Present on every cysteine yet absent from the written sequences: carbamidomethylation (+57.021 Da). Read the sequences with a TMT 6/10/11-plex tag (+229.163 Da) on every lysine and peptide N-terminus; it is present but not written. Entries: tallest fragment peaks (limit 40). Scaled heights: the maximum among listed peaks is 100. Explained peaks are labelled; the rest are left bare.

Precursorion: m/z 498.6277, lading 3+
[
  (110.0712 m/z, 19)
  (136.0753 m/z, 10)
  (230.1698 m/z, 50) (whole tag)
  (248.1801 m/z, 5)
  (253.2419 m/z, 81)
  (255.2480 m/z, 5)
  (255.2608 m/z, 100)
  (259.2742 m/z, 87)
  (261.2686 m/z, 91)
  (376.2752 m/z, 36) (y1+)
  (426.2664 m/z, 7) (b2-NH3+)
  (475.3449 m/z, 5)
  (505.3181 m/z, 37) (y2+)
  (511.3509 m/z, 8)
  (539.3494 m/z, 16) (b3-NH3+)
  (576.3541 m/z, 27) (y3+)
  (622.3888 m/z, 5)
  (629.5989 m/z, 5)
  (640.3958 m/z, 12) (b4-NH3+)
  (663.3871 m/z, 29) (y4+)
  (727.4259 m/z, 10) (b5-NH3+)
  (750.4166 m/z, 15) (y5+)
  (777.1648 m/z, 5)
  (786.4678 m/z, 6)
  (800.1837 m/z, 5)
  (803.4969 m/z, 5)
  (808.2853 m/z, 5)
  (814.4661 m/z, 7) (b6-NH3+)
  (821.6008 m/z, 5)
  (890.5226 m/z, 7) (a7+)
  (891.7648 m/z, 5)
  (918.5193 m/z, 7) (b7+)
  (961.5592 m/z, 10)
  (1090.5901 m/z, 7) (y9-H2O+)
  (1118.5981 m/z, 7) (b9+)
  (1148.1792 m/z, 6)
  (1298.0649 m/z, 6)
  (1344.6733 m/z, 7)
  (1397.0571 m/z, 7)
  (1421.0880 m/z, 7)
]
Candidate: RGLTSSSAEK
Match probability: 99%
Other contenders: -
PTMs: only the fixed ones
Chemical formula: C57[13C]8H114N16[15N]2O21
Monoisotopic mass: 1492.8615 Da
Explained intensity: 36%
Bond coverage: 5 of 9
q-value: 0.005
Protein: Uncharacterized protein (MGAL_10B031804, A0A8B6GH04)
Precursor neutral mass: 1492.861 Da
Residues the ladder does not order: R1-S5

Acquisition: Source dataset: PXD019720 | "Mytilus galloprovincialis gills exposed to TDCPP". The biological material was derived from Mytilus galloprovincialis. Enzyme: trypsin. Tandem mass spectra were obtained on LTQ Orbitrap Elite.